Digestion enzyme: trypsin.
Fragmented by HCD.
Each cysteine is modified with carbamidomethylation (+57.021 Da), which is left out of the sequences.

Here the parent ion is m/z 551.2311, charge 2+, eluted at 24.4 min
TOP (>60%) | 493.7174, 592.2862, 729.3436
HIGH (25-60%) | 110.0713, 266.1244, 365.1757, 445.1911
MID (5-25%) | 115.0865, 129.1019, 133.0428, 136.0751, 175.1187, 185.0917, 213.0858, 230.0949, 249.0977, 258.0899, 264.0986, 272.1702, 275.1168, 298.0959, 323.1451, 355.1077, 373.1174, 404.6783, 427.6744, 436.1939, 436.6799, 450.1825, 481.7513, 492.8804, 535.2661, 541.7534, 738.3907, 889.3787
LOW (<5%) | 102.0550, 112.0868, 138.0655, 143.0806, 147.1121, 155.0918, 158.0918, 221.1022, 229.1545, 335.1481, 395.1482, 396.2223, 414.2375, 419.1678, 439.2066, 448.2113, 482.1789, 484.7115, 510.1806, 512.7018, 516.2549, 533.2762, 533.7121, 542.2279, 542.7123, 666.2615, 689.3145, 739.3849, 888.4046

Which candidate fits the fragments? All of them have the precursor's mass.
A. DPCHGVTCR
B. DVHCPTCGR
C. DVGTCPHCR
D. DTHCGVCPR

A, which is DPCHGVTCR. The b and y ions that match come to 14 for A, 2 for B, 3 for C and 3 for D.

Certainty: confident, 99%
Explained peaks:
y1 175.1187
y2 335.1481
y3 436.1939
y4 535.2661
y5 592.2862
y6 729.3436
y6²⁺ 365.1757
y7 889.3787
y7²⁺ 445.1911
y8²⁺ 493.7174
b2 213.0858
b3 373.1174
b4 510.1806
b6 666.2615
y1-NH3 158.0918
y3-NH3 419.1678
y7-NH3²⁺ 436.6799
y8-H2O²⁺ 484.7115
b3-H2O 355.1077
a2 185.0917
a4 482.1789
p-H2O²⁺ 542.2279
p-NH3²⁺ 542.7123
int(PC-CO) 230.0949
int(PC) 258.0899
int(CH) 298.0959
int(PCH) 395.1482
Imm-H 110.0713
Imm-R-NH3 112.0868
Imm-C(cam) 133.0428